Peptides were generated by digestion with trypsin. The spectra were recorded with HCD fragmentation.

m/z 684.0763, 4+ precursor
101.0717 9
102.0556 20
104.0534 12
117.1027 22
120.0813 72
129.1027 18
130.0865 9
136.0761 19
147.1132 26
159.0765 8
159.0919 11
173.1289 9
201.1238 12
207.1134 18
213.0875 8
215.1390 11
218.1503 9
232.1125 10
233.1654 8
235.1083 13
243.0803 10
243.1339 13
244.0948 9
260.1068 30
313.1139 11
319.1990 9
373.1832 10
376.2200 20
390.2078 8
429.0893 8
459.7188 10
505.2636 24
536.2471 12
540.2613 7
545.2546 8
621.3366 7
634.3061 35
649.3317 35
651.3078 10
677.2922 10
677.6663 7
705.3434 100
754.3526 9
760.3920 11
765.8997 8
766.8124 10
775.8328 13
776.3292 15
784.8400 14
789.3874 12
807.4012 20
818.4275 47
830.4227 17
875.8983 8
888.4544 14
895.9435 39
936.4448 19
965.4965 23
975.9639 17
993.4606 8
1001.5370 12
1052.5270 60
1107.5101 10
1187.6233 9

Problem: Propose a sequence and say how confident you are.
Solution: SERYIGTEGGGMDQSISFLAEEGTAK (very high)

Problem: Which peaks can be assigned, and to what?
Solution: 147.1132 y1, 218.1503 y2, 319.1990 y3, 376.2200 y4, 505.2636 y5, 634.3061 y6, 705.3434 y7, 818.4275 y8, 965.4965 y9, 1052.5270 y10, 373.1832 b3, 536.2471 b4, 649.3317 b5, 807.4012 b7, 936.4448 b8, 993.4606 b9, 1107.5101 b11, 677.2922 b13^2, 784.8400 b15^2, 129.1027 y1-H2O, 130.0865 y1-NH3, 201.1238 y2-NH3, 789.3874 b7-H2O, 459.7188 b8-H2O^2, 545.2546 b11-H2O^2, 775.8328 b15-H2O^2, 776.3292 b15-NH3^2, 875.8983 b17-H2O^2, 621.3366 a5, 159.0765 GT internal, 207.1134 SF-CO internal, 235.1083 SF internal, 244.0948 DQ internal, 101.0717 imm(Q), 102.0556 imm(E), 104.0534 imm(M), 120.0813 imm(F), 136.0761 imm(Y)
Likely interfering peptide: VC(cam)MEETLWLQDNIRDK, charge 3, m/z 684.00; its peaks: 260.1068 b2, 760.3920 y6, 888.4544 y7, 1001.5370 y8, 1187.6233 y9